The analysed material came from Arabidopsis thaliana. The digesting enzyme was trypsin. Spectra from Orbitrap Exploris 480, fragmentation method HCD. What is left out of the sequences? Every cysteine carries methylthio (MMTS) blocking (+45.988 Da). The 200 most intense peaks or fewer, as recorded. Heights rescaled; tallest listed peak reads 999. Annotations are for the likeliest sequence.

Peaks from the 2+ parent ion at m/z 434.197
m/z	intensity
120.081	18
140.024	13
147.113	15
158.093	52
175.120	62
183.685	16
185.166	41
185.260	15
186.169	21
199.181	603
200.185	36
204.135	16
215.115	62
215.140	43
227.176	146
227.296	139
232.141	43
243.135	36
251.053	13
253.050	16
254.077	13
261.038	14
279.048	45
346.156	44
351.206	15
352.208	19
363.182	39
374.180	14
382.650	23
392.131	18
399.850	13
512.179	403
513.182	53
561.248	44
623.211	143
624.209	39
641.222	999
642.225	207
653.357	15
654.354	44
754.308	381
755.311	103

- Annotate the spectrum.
  158.093 y1-NH3; 175.120 y1; 199.181 a2; 200.185 a2 isotope; 215.115 y2-NH3; 215.140 int. LE-CO; 227.176 b2; 232.141 y2; 243.135 int. LE; 251.053 int. EC-CO; 261.038 int. EC-H2O; 279.048 int. EC; 346.156 y3-NH3; 363.182 y3; 392.131 int. LEC; 512.179 y4; 513.182 y4 isotope; 623.211 y5-H2O; 624.209 y5-H2O isotope; 641.222 y5; 642.225 y5 isotope; 754.308 y6; 755.311 y6 isotope

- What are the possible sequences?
  LLECMGR
Conf.: 99%
Close rivals: nothing close

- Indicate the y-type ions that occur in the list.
  y1, y2, y3, y4, y5 and y6.

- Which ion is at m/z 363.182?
  mz=363.182; ion=y3; description=the last 3 residues (MGR), charge 1+